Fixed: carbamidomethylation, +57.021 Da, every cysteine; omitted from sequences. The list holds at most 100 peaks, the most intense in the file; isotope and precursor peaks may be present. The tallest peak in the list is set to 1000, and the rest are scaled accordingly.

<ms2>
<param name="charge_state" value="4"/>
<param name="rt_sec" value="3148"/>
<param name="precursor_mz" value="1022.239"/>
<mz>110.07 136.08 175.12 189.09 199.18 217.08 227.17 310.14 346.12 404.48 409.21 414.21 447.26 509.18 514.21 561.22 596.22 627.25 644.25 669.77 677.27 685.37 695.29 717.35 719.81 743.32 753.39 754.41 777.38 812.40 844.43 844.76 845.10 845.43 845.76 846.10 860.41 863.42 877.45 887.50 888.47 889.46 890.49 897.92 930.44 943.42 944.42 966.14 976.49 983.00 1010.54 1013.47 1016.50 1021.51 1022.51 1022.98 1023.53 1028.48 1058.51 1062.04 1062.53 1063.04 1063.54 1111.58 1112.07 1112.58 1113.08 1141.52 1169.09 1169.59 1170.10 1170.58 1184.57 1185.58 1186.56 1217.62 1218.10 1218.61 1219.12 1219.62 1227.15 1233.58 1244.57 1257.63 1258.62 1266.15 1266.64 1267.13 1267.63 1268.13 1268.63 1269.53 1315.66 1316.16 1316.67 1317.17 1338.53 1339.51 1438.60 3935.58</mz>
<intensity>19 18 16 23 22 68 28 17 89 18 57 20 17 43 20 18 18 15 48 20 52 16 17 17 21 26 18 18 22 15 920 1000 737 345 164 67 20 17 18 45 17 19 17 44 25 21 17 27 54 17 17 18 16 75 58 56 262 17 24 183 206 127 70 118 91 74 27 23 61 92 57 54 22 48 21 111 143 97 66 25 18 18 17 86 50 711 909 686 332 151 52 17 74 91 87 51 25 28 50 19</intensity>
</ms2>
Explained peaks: 175.12: y1, 887.50: y7, 888.47: y16^2, 1062.04: y19^2, 1111.58: y20^2, 1169.09: y21^2, 1217.62: y22^2, 1266.15: y23^2, 844.43: y23^3, 1315.66: y24^2, 877.45: y24^3, 217.08: b2, 346.12: b3, 509.18: b4, 596.22: b5, 695.29: b6, 1257.63: y23-17^2, 677.27: b6-18, 1338.53: b12-18, 1339.51: b12-17, 1438.60: b13-17, 189.09: a2, 310.14: PPD internal, 409.21: VPPD internal, 414.21: RQE internal, 136.08: immonium Y, 844.76: y23^3 iso1, 845.10: y23^3 iso2, 845.43: y23^3 iso3, 1062.53: y19^2 iso1, 1063.04: y19^2 iso2, 1063.54: y19^2 iso3, 1112.07: y20^2 iso1, 1112.58: y20^2 iso2, 1113.08: y20^2 iso3, 1169.59: y21^2 iso1, 1170.10: y21^2 iso2, 1266.64: y23^2 iso1, 1267.13: y23^2 iso2, 1267.63: y23^2 iso3, 1316.16: y24^2 iso1, 1316.67: y24^2 iso2, 1317.17: y24^2 iso3
Peptide call: SEEYSVTNTDETVVPPDVPSYLSSQGTLSDRQETVVR picked at isotope +1
Reliability: probable, 85%
Mods: none | Chemical formula: C173H274N46O68 | Theoretical neutral mass: 4083.9397 Da | From protein: Leucine-rich repeats and immunoglobulin-like domains protein 1 (LRIG1, Q96JA1)

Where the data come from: Sample from Homo sapiens. The sample was digested using trypsin. The spectra were recorded with HCD fragmentation.